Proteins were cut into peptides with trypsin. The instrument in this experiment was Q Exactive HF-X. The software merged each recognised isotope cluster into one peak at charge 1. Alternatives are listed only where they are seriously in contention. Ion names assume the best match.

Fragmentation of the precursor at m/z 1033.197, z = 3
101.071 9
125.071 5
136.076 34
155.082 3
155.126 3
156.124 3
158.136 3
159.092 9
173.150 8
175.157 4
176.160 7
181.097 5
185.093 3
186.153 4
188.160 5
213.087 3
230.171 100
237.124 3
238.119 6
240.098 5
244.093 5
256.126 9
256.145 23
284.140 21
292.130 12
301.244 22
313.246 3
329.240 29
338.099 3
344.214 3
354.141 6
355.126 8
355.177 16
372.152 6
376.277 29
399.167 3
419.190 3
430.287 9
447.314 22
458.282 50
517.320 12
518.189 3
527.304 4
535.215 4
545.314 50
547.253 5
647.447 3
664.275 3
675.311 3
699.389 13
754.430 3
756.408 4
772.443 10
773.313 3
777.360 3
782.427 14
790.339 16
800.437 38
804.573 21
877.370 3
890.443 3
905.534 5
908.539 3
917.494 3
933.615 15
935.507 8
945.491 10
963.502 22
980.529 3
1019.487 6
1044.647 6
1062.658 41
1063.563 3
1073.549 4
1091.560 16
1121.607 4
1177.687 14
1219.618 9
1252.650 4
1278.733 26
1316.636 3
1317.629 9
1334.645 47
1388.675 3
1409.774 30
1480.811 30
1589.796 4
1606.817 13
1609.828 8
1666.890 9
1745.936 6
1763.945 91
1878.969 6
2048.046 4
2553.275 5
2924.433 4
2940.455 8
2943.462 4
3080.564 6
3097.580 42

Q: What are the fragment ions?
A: whole tag 230.171 | y11 1763.945 | b3 545.314 | b2 458.282 | b10 1334.645 | p 3097.580 | y5 1062.658 | b6 800.437 | imm Y 136.076 | y9 1480.811 | y8 1409.774 | b1 329.240 | y1 376.277 | y7 1278.733 | internal PW-CO 256.145 | a1 301.244 | b7 963.502 | y2 447.314 | y3 804.573 | internal PW 284.140 | b8 1091.560 | internal PWA 355.177 | y4 933.615 | y6 1177.687 | b6-H2O 782.427 | b5 699.389 | a3 517.320 | internal YQ 292.130 | b7-H2O 945.491 | a6 772.443 | y10 1666.890 | b10-NH3 1317.629 | b9 1219.618 | imm W 159.092 | imm Q 101.071 | a2 430.287 | a7 935.507 | y11-H2O 1745.936 | y5-H2O 1044.647 | internal QQD 372.152 | y12 1878.969 | internal PGTYQ 547.253 | y18 2553.275 | internal QD 244.093 | b3-H2O 527.304 | b8-H2O 1073.549 | internal YQQD 535.215 | internal PG 155.082 | internal PGTY 419.190 | internal DPW 399.167 | b10-H2O 1316.636 | internal SP 185.093 | a8 1063.563 | internal PGTYQQ 675.311 | internal DP 213.087

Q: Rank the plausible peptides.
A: [+229.1629]-VESPGTYQQDPWAMTDEEK[+229.1629]AK[+229.1629] - very strong, 99%

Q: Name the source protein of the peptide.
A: AH receptor-interacting protein (AIP, O00170), residues 157 to 177.

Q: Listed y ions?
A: y1, y2, y3, y4, y5, y6, y7, y8, y9, y10, y11, y12 and y18.

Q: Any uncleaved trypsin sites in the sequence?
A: 1, after K19.

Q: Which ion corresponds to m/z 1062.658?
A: The peak at m/z 1062.658 is assigned to y5, which represents the last 5 residues (EEKAK), charge 1+.